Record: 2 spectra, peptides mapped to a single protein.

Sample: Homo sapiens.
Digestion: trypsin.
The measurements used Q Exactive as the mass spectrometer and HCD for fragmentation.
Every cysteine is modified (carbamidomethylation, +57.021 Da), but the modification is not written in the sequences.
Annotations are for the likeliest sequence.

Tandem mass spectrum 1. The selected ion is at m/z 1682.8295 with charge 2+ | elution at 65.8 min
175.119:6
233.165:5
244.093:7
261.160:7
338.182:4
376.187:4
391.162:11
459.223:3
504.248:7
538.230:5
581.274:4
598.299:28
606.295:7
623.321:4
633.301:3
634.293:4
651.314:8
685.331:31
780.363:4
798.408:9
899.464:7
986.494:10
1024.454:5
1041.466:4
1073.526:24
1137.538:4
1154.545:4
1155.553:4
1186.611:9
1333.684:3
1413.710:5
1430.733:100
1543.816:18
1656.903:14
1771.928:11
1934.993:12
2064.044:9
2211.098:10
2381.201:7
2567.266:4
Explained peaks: 175.119 y_1+, 338.182 y_2+, 598.299 y_4+, 685.331 y_5+, 798.408 y_6+, 899.464 y_7+, 986.494 y_8+, 1073.526 y_9+, 1186.611 y_10+, 1333.684 y_11+, 1430.733 y_12+, 1543.816 y_13+, 1656.903 y_14+, 1771.928 y_15+, 1934.993 y_16+, 2064.044 y_17+, 2211.098 y_18+, 2381.201 y_20+, 261.160 b_2+, 376.187 b_3+, 504.248 b_4+, 651.314 b_5+, 1041.466 b_9+, 1154.545 b_10+, 581.274 y_4-NH3+, 1413.710 y_12-NH3+, 633.301 b_5-H2O+, 634.293 b_5-NH3+, 233.165 a_2+, 623.321 a_5+, 244.093 DQ internal, 391.162 FDQ internal, 538.230 FDQF internal, 1155.553 b_10+ isotope
Ranking: {"LFDQFFGEGLFEYDLLPFLSSTISPYYR": "99%"}

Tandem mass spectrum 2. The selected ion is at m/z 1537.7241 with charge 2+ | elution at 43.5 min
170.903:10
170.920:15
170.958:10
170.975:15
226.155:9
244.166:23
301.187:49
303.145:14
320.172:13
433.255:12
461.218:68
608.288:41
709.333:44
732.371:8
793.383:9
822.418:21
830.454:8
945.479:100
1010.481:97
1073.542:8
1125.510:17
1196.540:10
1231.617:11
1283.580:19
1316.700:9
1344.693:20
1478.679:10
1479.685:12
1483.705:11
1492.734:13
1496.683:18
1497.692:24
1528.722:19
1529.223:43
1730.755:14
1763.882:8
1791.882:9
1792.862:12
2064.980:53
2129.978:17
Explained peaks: 244.166 y_2+, 301.187 y_3+, 461.218 y_4+, 608.288 y_5+, 709.333 y_6+, 822.418 y_7+, 1010.481 y_9+, 1125.510 y_10+, 1196.540 y_11+, 1283.580 y_12+, 1483.705 y_14+, 1730.755 y_16+, 2129.978 y_20+, 320.172 b_2+, 433.255 b_3+, 830.454 b_7+, 945.479 b_8+, 1073.542 b_9+, 1231.617 b_11+, 1344.693 b_12+, 1791.882 b_16+, 2064.980 b_19+, 226.155 y_2-H2O+, 303.145 b_2-NH3+, 1316.700 a_12+, 1763.882 a_16+, 1528.722 precursor-H2O++, 1529.223 precursor-NH3++
Ranking: {"YRLPSNVDQSALSCSLSADGMLTFCGPK": "99%"}

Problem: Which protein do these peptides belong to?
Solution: Alpha-crystallin A chain (CRYAA, P02489).

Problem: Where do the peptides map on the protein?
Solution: LFDQFFGEGLFEYDLLPFLSSTISPYYR (22-49), YRLPSNVDQSALSCSLSADGMLTFCGPK (118-145).

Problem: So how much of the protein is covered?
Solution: Coverage: 56 of 173 residues, 32%.